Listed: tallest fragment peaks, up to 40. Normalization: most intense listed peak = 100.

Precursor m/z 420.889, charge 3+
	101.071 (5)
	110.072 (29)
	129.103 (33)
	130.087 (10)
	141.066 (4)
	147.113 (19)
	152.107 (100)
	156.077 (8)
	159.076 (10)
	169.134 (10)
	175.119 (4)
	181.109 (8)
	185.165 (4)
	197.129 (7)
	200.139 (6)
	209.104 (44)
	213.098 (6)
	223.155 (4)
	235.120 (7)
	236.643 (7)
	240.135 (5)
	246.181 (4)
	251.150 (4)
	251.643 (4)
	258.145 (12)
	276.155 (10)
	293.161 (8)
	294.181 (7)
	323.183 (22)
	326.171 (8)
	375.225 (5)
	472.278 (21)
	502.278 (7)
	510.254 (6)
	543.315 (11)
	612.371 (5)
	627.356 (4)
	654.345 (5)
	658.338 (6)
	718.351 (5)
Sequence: HAPK[Crotonyl]TDAPVEK
Match probability: 90%
Competing matches: n/a
Bonds covered: 8 of 10 | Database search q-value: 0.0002 | Protein: Protein TsgA (tsgA, P60778) | Location: 191-201
Annotated peaks:
b2	209.104
y1-H2O	129.103
immonium H	110.072
y4	472.278
y1	147.113
y2-H2O	258.145
y5	543.315
y1-NH3	130.087
internal-PV-CO	169.134
y2	276.155
a2	181.109
internal-PVE	326.171
b5-H2O++	293.161
y4++	236.643
b4	502.278
internal-PV	197.129
internal-PK[Crotonyl]	294.181
y6	658.338
internal-PK[Crotonyl]TD	510.254
y3	375.225
b6	718.351
b4++	251.643

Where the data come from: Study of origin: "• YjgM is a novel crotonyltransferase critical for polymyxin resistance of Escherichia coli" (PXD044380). Source organism: Escherichia coli. The study asks whether lysine crotonylation occurs in Escherichia coli and how the crotonyltransferase YjgM affects polymyxin resistance through crotonylation of PmrA. Crotonylated peptides were enriched from whole-cell protein digests and analysed by LC-MS/MS. Only one wild-type run is deposited here. The peptides come from proteins digested with trypsin. Acquired on Q Exactive with HCD.